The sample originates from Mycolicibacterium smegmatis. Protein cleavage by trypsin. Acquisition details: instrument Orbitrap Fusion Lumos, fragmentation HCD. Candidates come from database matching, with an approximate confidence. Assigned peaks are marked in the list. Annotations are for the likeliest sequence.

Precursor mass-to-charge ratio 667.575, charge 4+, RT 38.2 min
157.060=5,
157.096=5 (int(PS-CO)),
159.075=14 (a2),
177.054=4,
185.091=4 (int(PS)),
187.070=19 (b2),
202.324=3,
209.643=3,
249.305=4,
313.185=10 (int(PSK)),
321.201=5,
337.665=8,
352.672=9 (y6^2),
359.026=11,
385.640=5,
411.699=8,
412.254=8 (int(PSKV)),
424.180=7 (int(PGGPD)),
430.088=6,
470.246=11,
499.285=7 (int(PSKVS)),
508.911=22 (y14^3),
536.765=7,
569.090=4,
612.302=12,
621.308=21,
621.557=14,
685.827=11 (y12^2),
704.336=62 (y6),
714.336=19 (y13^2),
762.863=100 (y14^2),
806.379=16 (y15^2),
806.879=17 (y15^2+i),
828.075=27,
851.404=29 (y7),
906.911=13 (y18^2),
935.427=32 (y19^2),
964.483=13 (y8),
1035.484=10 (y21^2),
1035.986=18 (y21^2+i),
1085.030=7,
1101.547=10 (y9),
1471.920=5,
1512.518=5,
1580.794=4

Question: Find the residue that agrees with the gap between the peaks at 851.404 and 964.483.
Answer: The gap equals 113.079 and corresponds to leucine or isoleucine (L/I), which has a residue mass of 113.084.

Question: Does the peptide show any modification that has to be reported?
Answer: Nope.

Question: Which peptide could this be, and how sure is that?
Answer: ADPSKVSIGGGSSPGGPDHLFPMETAR, 0.99